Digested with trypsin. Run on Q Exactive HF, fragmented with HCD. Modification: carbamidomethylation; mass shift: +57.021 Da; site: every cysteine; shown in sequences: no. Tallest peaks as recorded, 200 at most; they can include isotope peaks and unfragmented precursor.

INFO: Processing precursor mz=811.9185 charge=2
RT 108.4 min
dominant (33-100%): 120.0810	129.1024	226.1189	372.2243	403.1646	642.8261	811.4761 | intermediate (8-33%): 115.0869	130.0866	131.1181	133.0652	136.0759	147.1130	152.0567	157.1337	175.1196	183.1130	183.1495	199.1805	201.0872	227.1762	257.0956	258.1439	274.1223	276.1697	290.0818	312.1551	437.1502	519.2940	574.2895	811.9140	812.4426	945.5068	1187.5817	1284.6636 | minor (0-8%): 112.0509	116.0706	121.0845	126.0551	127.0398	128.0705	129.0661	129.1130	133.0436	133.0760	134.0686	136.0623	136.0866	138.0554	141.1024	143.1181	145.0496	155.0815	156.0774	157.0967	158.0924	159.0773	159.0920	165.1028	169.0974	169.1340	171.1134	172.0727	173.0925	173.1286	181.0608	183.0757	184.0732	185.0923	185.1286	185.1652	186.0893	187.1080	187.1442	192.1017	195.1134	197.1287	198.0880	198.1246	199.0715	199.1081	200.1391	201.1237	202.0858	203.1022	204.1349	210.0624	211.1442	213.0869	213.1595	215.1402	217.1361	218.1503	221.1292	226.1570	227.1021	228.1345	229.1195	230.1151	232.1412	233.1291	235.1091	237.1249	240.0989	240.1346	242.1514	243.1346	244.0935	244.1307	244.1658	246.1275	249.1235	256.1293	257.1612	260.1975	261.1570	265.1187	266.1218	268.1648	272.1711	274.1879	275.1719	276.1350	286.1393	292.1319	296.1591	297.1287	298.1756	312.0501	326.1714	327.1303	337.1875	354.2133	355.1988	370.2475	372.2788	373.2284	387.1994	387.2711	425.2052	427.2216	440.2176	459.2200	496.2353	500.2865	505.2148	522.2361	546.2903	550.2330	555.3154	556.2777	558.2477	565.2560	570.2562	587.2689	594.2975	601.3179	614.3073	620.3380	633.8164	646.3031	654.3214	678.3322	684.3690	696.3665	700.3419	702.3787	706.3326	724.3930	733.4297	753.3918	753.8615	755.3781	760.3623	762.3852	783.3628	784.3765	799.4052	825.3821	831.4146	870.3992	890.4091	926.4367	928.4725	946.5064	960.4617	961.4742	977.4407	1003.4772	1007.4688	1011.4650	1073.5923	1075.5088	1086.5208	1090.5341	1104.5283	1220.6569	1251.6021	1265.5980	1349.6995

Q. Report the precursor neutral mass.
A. (m/z − 1.00728) × 2 = 1621.822 Da.

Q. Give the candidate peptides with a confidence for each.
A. LCEFKPDITFPQK
Confidence in the match: high

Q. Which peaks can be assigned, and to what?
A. [(147.1130, "y1"), (275.1719, "y2"), (372.2243, "y3"), (519.2940, "y4"), (620.3380, "y5"), (733.4297, "y6"), (945.5068, "y8"), (1073.5923, "y9"), (1220.6569, "y10"), (1349.6995, "y11"), (755.3781, "y12^2+"), (274.1223, "b2"), (403.1646, "b3"), (550.2330, "b4"), (678.3322, "b5"), (890.4091, "b7"), (1003.4772, "b8"), (1104.5283, "b9"), (1251.6021, "b10"), (129.1024, "y1-H2O"), (130.0866, "y1-NH3"), (257.1612, "y2-H2O"), (258.1439, "y2-NH3"), (354.2133, "y3-H2O"), (355.1988, "y3-NH3"), (831.4146, "y7-NH3"), (928.4725, "y8-NH3"), (1086.5208, "b9-H2O"), (246.1275, "a2"), (522.2361, "a4"), (811.9140, "precursor^2+"), (326.1714, "internal PDI"), (427.2216, "internal PDIT"), (437.1502, "internal CEF"), (574.2895, "internal PDITF"), (120.0810, "Imm-F"), (133.0436, "Imm-C(cam)"), (121.0845, "Imm-F iso1"), (373.2284, "y3 iso1"), (946.5064, "y8 iso1")]

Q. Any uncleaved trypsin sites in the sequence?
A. No, none.

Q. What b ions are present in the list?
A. b2, b3, b4, b5, b7, b8, b9 and b10.

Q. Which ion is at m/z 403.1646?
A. Ion: b3. m/z: 403.1646. Corresponds to the first 3 residues (LCE), charge 1+.

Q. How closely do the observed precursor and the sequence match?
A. The error is +3.1 ppm relative to the theoretical m/z of 811.9160.